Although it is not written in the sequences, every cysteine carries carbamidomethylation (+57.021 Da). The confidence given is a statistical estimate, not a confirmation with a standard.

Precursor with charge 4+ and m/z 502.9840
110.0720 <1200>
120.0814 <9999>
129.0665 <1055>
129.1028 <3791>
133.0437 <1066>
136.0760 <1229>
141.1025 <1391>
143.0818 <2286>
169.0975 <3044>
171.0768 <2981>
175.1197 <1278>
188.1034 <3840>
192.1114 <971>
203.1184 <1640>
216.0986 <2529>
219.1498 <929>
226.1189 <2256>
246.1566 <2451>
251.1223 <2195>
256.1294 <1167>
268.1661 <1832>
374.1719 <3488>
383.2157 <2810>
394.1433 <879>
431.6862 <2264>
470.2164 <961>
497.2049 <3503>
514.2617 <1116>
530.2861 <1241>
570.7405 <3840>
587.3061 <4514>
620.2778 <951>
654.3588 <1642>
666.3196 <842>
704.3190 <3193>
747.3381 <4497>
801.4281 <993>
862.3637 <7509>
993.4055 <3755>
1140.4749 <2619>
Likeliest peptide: NTGSNKPAVFMDCGFHAR
Confidence: firm, 99%
Alternative assignments: nothing close
PTMs: only the fixed ones | Mass error: +1.3 ppm | Explained intensity: 75% | Cleavages seen: 12 of 17 | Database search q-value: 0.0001 | Taxon: Danio rerio | Neutral mass: 2007.907 Da | Residues the ladder does not order: N1-T2, G3-K6, P7-A8
Matched peaks: 110.0720 = imm. H | 120.0814 = imm. F | 133.0437 = imm. C(cam) | 141.1025 = internal PA-CO | 169.0975 = internal PA | 175.1197 = y1 | 188.1034 = a2 | 192.1114 = y3^2+ | 216.0986 = b2 | 246.1566 = y2 | 268.1661 = internal PAV | 374.1719 = y6^2+ | 383.2157 = y3 | 394.1433 = internal FMD | 431.6862 = y7^2+ | 497.2049 = y8^2+ | 530.2861 = y4 | 570.7405 = y9^2+ | 587.3061 = y5 | 620.2778 = y10^2+ | 704.3190 = y12^2+ | 747.3381 = y6 | 862.3637 = y7 | 993.4055 = y8 | 1140.4749 = y9

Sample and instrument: Source species: Danio rerio. Proteins were proteolysed with trypsin. Precursors were fragmented using HCD; instrument: Q Exactive HF.